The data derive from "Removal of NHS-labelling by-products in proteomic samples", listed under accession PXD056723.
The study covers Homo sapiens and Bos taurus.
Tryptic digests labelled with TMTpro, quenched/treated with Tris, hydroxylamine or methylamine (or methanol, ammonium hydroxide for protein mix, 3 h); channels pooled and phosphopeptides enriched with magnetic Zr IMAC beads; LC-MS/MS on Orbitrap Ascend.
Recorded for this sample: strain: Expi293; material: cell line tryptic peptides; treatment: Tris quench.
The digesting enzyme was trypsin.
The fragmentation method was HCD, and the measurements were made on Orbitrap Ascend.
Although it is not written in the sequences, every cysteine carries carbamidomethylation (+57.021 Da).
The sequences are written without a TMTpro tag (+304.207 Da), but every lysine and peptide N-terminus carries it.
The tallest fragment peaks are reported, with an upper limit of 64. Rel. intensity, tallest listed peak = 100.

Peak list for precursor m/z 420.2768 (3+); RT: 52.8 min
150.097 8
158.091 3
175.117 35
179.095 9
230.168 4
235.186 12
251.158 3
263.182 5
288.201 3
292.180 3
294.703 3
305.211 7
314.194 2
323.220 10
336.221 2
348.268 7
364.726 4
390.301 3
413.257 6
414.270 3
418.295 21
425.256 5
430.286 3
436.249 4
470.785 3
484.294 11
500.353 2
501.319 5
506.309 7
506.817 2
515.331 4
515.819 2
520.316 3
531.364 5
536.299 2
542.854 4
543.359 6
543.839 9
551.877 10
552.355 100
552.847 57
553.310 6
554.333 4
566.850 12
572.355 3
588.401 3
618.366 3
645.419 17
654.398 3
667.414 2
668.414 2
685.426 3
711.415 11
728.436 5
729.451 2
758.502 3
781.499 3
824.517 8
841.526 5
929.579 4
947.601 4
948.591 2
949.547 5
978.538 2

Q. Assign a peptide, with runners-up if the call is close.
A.
1. LLGGLAVRR (0.99)

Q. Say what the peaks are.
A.
175.117	y1
430.286	y3
501.319	y4
336.221	y6++
728.436	y7
364.726	y7++
841.526	y8
418.295	b1
588.401	b3
645.419	b4
758.502	b5
542.854	b8++
158.091	y1-NH3
314.194	y2-NH3
413.257	y3-NH3
484.294	y4-NH3
654.398	y6-NH3
711.415	y7-NH3
390.301	a1
414.270	precursor-H2O+++
305.211	intact tag
543.359	b8++ isotope